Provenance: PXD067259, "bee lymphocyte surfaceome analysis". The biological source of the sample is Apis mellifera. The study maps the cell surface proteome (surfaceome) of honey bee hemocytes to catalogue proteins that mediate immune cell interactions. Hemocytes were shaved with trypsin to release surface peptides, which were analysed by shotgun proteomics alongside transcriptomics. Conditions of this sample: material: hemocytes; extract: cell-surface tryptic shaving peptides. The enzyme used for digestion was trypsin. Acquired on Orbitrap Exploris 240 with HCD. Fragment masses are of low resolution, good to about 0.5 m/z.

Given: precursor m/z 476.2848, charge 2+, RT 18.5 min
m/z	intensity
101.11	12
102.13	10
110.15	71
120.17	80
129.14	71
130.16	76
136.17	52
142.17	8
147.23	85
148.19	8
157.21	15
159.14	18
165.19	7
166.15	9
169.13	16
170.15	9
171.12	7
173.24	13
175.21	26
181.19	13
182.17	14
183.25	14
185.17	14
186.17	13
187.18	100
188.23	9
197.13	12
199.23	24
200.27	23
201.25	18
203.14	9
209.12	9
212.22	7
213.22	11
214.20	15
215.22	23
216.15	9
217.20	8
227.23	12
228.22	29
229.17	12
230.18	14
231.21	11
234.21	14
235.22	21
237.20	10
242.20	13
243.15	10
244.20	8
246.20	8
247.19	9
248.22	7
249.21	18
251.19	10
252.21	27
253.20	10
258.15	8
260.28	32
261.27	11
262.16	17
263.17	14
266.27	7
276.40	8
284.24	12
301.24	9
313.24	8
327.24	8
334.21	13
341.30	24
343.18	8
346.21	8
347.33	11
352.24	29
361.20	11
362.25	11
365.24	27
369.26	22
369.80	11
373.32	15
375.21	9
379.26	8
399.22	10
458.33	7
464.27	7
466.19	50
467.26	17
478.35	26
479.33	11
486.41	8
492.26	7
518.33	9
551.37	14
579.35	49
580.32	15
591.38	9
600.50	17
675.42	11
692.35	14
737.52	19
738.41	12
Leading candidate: DVHNILLK
Estimated confidence: 99%
Could also be: none found
Molecular formula: C43H74N12O12
Monoisotopic mass: 950.5549 Da
Matched intensity: 39%
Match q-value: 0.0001
From protein: NADPH--cytochrome P450 reductase (LOC724870, A0A7M7H363)
Residues: 655-662
Species: Apis mellifera
Peaks accounted for: y1 = 147.23; y2 = 260.28; y3 = 373.32; y4 = 486.41; y5 = 600.50; y6 = 737.52; b2 = 215.22; b3 = 352.24; b4 = 466.19; b5 = 579.35; b6 = 692.35; y1-18 = 129.14; y1-17 = 130.16; y2-18 = 242.20; b2-18 = 197.13; b3-18 = 334.21; b6-17 = 675.42; a2 = 187.18; imm H = 110.15; b5 iso1 = 580.32